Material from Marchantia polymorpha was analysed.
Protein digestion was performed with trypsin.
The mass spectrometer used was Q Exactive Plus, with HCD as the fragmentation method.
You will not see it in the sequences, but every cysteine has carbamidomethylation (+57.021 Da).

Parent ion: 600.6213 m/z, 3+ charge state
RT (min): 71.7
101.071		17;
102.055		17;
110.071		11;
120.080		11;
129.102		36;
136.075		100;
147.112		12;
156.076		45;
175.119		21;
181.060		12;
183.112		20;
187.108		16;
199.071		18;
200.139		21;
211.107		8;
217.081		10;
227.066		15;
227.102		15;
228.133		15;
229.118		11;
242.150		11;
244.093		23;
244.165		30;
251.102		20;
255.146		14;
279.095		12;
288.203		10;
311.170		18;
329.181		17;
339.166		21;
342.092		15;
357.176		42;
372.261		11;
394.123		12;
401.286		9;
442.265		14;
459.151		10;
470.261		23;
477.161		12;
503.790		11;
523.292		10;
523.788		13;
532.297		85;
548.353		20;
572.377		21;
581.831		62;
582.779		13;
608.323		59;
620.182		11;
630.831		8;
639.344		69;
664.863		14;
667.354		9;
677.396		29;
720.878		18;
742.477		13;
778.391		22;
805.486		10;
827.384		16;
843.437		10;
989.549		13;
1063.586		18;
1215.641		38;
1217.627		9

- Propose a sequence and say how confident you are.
  EDDYDVGSNKEFLLR - almost certain

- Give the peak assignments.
  175.119 -> y1 | 288.203 -> y2 | 401.286 -> y3 | 548.353 -> y4 | 677.396 -> y5 | 805.486 -> y6 | 503.790 -> y8(2+) | 1063.586 -> y9 | 532.297 -> y9(2+) | 581.831 -> y10(2+) | 639.344 -> y11(2+) | 720.878 -> y12(2+) | 778.391 -> y13(2+) | 989.549 -> y8-NH3 | 523.292 -> y9-H2O(2+) | 523.788 -> y9-NH3(2+) | 630.831 -> y11-NH3(2+) | 827.384 -> y14-NH3(2+) | 227.066 -> b2-H2O | 342.092 -> b3-H2O | 620.182 -> b5-H2O | 102.055 -> a1 | 217.081 -> a2 | 251.102 -> int DY-CO | 279.095 -> int DY | 394.123 -> int DDY | 120.080 -> imm F | 136.075 -> imm Y